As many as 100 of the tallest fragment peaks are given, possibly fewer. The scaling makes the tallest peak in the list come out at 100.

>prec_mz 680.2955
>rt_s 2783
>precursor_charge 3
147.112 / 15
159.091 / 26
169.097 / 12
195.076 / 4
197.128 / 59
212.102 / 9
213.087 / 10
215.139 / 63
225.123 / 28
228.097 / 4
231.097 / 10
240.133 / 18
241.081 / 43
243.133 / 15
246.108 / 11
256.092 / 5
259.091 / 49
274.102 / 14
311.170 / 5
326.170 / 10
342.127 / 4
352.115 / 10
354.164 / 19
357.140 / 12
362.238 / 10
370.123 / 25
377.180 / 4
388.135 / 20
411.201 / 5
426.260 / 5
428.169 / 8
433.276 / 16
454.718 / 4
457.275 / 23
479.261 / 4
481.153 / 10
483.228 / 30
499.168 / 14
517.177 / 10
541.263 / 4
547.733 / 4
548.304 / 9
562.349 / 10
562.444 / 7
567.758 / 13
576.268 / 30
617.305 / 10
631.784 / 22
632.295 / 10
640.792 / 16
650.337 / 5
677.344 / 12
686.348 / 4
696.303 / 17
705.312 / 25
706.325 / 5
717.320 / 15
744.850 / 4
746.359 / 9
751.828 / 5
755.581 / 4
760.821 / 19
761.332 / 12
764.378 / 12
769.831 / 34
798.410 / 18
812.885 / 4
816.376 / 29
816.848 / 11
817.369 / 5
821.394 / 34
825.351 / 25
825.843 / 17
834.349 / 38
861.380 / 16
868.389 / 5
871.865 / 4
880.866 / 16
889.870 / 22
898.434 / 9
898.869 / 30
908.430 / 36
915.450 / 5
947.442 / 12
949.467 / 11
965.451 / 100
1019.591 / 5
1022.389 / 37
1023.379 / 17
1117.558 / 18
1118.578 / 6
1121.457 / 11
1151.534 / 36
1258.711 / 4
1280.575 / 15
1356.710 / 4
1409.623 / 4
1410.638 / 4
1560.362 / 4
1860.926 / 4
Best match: ELEEEEEWGSGSEDASKK
P(correct): 0.99
Alternatives: n/a
PTMs: none; Elemental formula: C84H127N21O38; Error: -0.2 ppm; Bond coverage: 15 of 17; Source protein: Bone marrow proteoglycan (PRG2, P13727); Location: 53-70; Taxon: Homo sapiens; Neutral mass: 2037.865 Da; Order taken from the database: E1-L2, S16-K17
Peak annotations: y1 at 147.112, y3 at 362.238, y4 at 433.276, y5 at 548.304, y6 at 677.344, y7 at 764.378, y8 at 821.394, y8(2+) at 411.201, y9 at 908.430, y9(2+) at 454.718, y10 at 965.451, y10(2+) at 483.228, y11 at 1151.534, y11(2+) at 576.268, y12 at 1280.575, y12(2+) at 640.792, y13 at 1409.623, y13(2+) at 705.312, y14(2+) at 769.831, y15(2+) at 834.349, y16(2+) at 898.869, b2 at 243.133, y7-H2O at 746.359, y10-H2O at 947.442, y11-NH3(2+) at 567.758, y12-H2O(2+) at 631.784, y13-H2O(2+) at 696.303, y14-H2O(2+) at 760.821, y15-H2O(2+) at 825.351, y15-NH3(2+) at 825.843, y16-H2O(2+) at 889.870, b2-H2O at 225.123, b3-H2O at 354.164, a2 at 215.139, internal EE-CO at 231.097, internal EE-H2O at 241.081, internal GSE-H2O at 256.092, internal EE at 259.091, internal GSE at 274.102, internal EEE-H2O at 370.123, internal EEE at 388.135, internal EEEE at 517.177, Imm-W at 159.091, y13 iso1 at 1410.638

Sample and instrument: The sample material stems from Homo sapiens. Digestion: trypsin. Fragmentation type: HCD.